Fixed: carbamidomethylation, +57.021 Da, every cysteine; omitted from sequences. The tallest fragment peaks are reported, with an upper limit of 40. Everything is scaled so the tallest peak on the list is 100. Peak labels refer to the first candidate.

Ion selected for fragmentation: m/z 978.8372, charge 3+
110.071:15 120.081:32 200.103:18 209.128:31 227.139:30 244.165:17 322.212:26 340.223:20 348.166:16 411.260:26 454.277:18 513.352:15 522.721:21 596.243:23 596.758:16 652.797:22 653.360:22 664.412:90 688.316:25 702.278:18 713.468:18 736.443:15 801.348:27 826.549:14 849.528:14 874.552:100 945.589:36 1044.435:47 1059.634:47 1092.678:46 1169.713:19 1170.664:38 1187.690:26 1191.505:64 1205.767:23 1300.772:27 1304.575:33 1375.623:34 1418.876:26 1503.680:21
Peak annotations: 110.071 is Imm-H, 120.081 is Imm-F, 200.103 is internal AQ, 454.277 is y4, 522.721 is b9++, 652.797 is b11++, 664.412 is y6, 688.316 is b12++, 702.278 is b6, 801.348 is b7, 874.552 is y8, 945.589 is y9, 1044.435 is b9, 1059.634 is y10, 1170.664 is y11-NH3, 1187.690 is y11, 1191.505 is b10, 1300.772 is y12, 1304.575 is b11, 1375.623 is b12, 1503.680 is b13
Sequence: DFSSHQVNEFLAQMLQNAPLPLGHIK [firm, 99%]
PTMs: none; Precursor mass error: +1.4 ppm; Share of listed intensity explained: 65%; Bonds covered: 14 of 25; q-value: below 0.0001; Protein's organism: Bos taurus; Order not shown by the fragments: D1-Q6, N8-E9, P19-L20, P21-L22, G23-K26

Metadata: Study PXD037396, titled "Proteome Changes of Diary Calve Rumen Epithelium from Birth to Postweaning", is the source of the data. The sample analysed here came from Bos taurus. Rumen epithelium ground in liquid nitrogen, lysed in urea buffer, reduced, alkylated, acetone precipitated, trypsin digested and C18 desalted. Label-free nanoLC-MS/MS on a C18 column with a Q Exactive HF, data-dependent top-40 HCD. Sample details: strain: Holstein; material: rumen epithelium. Peptides were generated by digestion with trypsin. Acquired on Q Exactive HF with HCD.